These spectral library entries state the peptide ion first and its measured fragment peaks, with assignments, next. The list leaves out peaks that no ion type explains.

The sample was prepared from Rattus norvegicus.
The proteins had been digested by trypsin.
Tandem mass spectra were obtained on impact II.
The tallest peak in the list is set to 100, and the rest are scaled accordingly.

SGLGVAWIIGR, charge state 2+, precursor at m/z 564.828
175.115 10 y1
297.158 7 b4-H2O
315.165 15 b4
345.223 15 y3
386.239 10 a5
414.227 6 b5
485.272 6 b6
644.382 37 y5
715.427 100 y6
814.483 10 y7
871.513 76 y8
ID confidence: 0.99